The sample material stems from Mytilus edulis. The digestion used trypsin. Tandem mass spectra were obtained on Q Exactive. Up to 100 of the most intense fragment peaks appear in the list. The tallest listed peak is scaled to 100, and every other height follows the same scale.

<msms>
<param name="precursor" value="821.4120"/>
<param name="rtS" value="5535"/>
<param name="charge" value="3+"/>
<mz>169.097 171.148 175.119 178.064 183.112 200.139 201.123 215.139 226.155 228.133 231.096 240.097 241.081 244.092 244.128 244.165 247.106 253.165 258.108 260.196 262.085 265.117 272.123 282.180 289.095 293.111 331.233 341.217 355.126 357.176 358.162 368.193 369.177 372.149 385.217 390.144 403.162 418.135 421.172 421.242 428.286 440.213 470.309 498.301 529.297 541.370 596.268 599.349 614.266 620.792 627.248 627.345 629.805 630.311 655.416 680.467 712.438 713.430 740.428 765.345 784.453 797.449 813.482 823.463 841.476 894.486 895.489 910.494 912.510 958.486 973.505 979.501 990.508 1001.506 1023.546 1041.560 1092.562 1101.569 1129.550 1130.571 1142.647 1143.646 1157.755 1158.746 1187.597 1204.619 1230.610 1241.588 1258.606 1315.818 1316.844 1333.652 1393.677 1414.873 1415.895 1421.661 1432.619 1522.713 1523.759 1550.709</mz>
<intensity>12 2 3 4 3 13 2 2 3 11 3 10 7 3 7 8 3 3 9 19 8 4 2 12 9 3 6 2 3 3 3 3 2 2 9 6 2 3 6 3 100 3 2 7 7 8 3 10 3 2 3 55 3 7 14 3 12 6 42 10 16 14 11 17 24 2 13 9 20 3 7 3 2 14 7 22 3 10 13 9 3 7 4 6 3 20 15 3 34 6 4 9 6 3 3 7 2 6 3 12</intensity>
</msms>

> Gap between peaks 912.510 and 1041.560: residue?
Observed 129.050, residue mass 129.043, matched to glutamate (E).

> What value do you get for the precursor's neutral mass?
(m/z − 1.00728) × 3 = 2461.214 Da.

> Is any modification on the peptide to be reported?
Yes, list carbamidomethylation on C8.

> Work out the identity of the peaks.
260.196: y2 +LK
331.233: y3 +A
428.286: y4 +P
541.370: y5 +L
655.416: y6 +N
784.453: y7 +E
912.510: y8 +Q
1041.560: y9 +E
1204.619: y10 +Y
1333.652: y11 +E
385.217: b3 +LRD
498.301: b4 +I
627.345: b5 +E
740.428: b6 +I
841.476: b7 +T
421.242: b7²⁺
1001.506: b8 +C(cam)
1258.606: b10 +QE
629.805: b10²⁺
1421.661: b11 +Y
1550.709: b12 +E
895.489: y8-NH3
1023.546: y9-H2O
1187.597: y10-NH3
253.165: b2-NH3
368.193: b3-NH3
823.463: b7-H2O
1241.588: b10-NH3
470.309: a4
599.349: a5
813.482: a7
973.505: a8
1230.610: a10
1393.677: a11
1522.713: a12
169.097: internal PA
200.139: internal NL-CO
215.139: internal IT
228.133: internal NL
240.097: internal QE-H2O
244.092: internal EN
258.108: internal QE
262.085: internal TC(cam)
265.117: internal EY-CO
282.180: internal LPA
289.095: internal C(cam)Q
293.111: internal EY
357.176: internal ENL
358.162: internal DIE
372.149: internal QEN
390.144: internal TC(cam)Q
403.162: internal QEY-H2O
418.135: internal C(cam)QE
421.172: internal QEY

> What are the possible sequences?
LRDIEITC(cam)QEYEQENLPALK - 0.99

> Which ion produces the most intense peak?
m/z 428.286 = y4; the last 4 residues (PALK), charge 1+.

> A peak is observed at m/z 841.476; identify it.
m/z: 841.476 | Ion: b7 | Description: the first 7 residues (LRDIEIT), charge 1+